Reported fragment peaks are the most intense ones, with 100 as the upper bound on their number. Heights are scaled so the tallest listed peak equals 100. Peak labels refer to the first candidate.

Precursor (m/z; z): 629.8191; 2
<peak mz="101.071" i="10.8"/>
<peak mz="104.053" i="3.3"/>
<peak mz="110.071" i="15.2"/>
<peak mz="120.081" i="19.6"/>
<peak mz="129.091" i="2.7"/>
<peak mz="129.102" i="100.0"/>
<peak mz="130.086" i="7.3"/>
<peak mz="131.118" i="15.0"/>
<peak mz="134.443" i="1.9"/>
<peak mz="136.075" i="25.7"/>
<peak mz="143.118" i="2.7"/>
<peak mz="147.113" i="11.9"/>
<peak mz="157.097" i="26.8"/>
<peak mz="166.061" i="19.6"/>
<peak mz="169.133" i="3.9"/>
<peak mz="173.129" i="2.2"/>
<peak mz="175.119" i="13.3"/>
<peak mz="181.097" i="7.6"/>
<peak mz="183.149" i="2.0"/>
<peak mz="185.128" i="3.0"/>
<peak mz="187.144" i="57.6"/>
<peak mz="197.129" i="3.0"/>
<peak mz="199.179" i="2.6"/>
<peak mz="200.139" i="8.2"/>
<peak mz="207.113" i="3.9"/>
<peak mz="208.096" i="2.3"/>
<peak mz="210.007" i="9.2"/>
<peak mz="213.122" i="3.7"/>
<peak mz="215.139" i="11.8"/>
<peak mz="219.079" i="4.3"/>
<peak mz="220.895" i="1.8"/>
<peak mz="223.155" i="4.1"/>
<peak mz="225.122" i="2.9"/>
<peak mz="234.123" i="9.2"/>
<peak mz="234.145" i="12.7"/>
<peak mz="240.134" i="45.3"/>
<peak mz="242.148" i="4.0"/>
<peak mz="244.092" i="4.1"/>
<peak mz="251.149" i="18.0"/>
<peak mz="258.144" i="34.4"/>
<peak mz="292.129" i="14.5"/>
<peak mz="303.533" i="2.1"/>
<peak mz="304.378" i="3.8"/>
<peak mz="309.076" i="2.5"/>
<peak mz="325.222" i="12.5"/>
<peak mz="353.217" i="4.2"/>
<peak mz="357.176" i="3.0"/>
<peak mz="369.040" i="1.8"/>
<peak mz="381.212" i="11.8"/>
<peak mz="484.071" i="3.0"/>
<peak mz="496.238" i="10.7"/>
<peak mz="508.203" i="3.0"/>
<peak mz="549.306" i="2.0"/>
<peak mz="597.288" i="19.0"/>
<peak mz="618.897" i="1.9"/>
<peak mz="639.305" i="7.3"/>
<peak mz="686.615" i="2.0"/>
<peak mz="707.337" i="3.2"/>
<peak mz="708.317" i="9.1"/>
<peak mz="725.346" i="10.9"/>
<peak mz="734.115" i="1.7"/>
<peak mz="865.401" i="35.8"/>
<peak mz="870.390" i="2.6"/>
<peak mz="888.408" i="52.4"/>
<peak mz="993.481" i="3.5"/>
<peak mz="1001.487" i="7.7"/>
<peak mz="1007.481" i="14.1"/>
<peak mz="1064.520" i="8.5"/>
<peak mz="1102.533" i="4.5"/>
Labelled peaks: y1+ +K (147.113) | y2+ +S (234.145) | y3+ +F (381.212) | y4+ +D (496.238) | y5+ +T (597.288) | y6+ +Q (725.346) | y7+ +Y (888.408) | y8+ +I (1001.487) | y9+ +T (1102.533) | b2+ +GV (157.097) | b3+ +T (258.144) | y1-NH3+ (130.086) | y6-H2O+ (707.337) | y6-NH3+ (708.317) | y7-H2O+ (870.390) | b3-H2O+ (240.134) | b4-H2O+ (353.217) | b9-H2O+ (1007.481) | a2+ (129.102) | internal TI-CO (187.144) | internal TI-H2O (197.129) | internal TI (215.139) | internal YQ (292.129) | internal YQTD (508.203) | Imm-Q (101.071) | Imm-F (120.081) | Imm-Y (136.075)
Match: GVTIYQTDFSK
Chance of being right: 0.99
Modifications: none; Molecular formula: C57H87N13O19; Theoretical neutral mass: 1257.6241 Da; Intensity explained: 67%; Bonds covered: 9 of 10; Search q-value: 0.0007; Protein match: Uncharacterized protein (PCOR1329_LOCUS18811, A0ABN9R9G7); Precursor neutral mass: 1257.624 Da

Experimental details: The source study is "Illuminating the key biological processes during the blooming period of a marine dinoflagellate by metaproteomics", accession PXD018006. Sample organism: Prorocentrum donghaiense. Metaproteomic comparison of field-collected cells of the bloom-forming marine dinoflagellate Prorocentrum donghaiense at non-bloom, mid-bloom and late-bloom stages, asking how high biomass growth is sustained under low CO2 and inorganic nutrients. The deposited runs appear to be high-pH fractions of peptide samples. Experimental condition: material: cells (field phytoplankton); setting: coastal sea, dinoflagellate bloom area; extract: tryptic peptides, high-pH reversed-phase fraction. Peptides were generated by digestion with trypsin. Fragmentation by HCD; spectra measured on Q Exactive HF.